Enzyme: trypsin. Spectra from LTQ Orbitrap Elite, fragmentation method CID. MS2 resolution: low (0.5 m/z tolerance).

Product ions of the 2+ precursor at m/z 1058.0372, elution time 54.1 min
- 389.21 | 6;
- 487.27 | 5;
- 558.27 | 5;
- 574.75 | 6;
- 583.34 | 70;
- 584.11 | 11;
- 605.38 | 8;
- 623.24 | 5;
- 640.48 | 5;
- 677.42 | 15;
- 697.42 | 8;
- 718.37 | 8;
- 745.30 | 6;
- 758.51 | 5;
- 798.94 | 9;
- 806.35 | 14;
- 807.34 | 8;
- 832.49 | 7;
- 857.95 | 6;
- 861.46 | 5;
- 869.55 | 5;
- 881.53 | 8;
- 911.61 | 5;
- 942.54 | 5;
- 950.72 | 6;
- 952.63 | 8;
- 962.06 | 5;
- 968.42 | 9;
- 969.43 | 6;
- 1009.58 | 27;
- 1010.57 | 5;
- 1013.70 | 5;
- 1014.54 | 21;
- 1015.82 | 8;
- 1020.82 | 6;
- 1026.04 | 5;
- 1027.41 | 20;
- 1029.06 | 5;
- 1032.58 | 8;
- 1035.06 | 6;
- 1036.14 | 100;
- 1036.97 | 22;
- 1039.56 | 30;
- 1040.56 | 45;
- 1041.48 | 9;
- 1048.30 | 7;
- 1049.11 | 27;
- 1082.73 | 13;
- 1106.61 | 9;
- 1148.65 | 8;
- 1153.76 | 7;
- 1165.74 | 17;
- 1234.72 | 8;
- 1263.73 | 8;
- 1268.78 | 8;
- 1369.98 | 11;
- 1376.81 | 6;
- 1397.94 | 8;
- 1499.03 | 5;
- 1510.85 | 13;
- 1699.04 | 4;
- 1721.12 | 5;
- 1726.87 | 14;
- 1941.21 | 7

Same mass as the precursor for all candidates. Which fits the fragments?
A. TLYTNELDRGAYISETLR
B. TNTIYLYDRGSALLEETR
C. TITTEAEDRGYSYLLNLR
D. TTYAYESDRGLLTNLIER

Chosen: A (TLYTNELDRGAYISETLR). How many b and y ions match? 19 for A, 3 for B, 7 for C and 5 for D.

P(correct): 0.90
Interpreted peaks:
* 389.21 = y3
* 583.34 = y10++
* 605.38 = y5
* 697.42 = y12++
* 718.37 = y6
* 869.55 = y15++
* 881.53 = y7
* 952.63 = y8
* 1009.58 = y9
* 1010.57 = y9 isotope
* 1049.11 = precursor-H2O++
* 1106.61 = b9
* 1148.65 = y10-NH3
* 1165.74 = y10
* 1234.72 = b11
* 1263.73 = y11-NH3
* 1376.81 = y12-NH3
* 1510.85 = b13
* 1726.87 = b15
* 1941.21 = b17